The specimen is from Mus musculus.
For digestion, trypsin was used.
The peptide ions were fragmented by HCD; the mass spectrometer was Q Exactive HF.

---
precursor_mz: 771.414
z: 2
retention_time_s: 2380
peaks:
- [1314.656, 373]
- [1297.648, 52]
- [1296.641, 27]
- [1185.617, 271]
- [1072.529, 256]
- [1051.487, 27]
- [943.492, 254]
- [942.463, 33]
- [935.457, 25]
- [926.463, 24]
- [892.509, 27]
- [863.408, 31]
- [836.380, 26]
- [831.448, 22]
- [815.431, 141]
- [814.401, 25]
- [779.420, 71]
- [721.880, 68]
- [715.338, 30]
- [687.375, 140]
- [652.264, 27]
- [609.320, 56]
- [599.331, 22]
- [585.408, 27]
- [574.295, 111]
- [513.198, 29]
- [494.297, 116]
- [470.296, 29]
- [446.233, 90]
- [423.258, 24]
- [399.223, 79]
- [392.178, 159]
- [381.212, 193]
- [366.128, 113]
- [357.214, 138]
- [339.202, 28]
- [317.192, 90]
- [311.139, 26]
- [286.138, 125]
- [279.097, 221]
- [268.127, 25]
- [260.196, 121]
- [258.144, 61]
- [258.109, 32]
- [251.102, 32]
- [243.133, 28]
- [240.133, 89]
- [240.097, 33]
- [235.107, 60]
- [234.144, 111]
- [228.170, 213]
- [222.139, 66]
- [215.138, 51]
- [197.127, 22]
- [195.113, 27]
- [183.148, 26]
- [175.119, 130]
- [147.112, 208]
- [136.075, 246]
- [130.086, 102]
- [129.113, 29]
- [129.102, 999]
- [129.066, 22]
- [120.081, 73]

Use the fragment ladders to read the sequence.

Since the precursor at m/z 771.414 has charge 2+, its neutral mass is 1540.813 Da.

y ions, from the C-terminus, starting at water plus a proton (19.018):
y1 175.119: +156.101 = R
y3 317.192: +142.073 = possibly A + A
y4 446.233: +129.041 = E
y5 574.295: +128.062 = Q
y6 687.375: +113.080 = L/I
y7 815.431: +128.056 = Q
y8 943.492: +128.061 = Q
y9 1072.529: +129.037 = E
y10 1185.617: +113.088 = L/I
y11 1314.656: +129.039 = E
Mass difference, last y ion to MH+: 227.16 = a gap that may be K + V (this step gives no order)

b ions read from the N-terminal end; the starting point is a proton (1.007):
b2 228.170: +227.163 = a gap that may be K + V (this step gives no order)
b3 357.214: +129.044 = E
b4 470.296: +113.082 = L/I
b5 599.331: +129.035 = E

Combined: (227.163 Da)ELEQQLQE(142.073 Da)R. These steps give only the mass of each gap. Leu and Ile weigh the same, so both are written L.

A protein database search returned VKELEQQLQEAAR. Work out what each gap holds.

227.163 = VK (calculated 227.163)
142.073 = AA (calculated 142.074)
The whole peptide comes to 1540.821 Da, against 1540.813 measured.

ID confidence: near certain, 99%
Assigned peaks:
R immonium 129.113
y1 175.119
b2 228.170
y3 317.192
b3-H2O 339.202
b3 357.214
y4 446.233
b4 470.296
y5 574.295
b5 599.331
y6 687.375
y12++ 721.880
y7 815.431
y8-NH3 926.463
y8 943.492
y9 1072.529
y10 1185.617
y11-H2O 1296.641
y11 1314.656